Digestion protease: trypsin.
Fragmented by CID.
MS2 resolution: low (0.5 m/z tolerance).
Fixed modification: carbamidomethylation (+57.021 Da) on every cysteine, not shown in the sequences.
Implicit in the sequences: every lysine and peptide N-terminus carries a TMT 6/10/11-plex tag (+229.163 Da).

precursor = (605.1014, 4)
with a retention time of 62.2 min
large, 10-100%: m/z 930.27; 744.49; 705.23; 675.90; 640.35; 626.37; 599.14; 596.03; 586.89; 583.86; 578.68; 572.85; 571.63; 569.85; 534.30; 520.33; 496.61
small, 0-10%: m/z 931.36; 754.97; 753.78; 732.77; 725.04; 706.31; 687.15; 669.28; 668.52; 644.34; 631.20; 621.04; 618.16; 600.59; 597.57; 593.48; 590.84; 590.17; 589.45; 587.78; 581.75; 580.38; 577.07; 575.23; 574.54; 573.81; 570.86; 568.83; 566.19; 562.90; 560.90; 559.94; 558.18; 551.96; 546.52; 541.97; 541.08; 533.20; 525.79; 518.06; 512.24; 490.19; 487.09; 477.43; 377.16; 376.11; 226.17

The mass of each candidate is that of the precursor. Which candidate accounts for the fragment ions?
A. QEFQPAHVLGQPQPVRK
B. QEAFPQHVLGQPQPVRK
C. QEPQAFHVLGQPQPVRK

B = QEAFPQHVLGQPQPVRK.

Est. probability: 99%
Assigned peaks:
376.11: y1
477.43: y6(2+)
569.85: y8(2+)
626.37: y9(2+)
675.90: y10(2+)
744.49: y11(2+)
496.61: y11(3+)
571.63: y13(3+)
487.09: b2
558.18: b3
705.23: b4
930.27: b6
534.30: b7(2+)
583.86: b8(2+)
640.35: b9(2+)
732.77: b11(2+)
706.31: b4 isotope
931.36: b6 isotope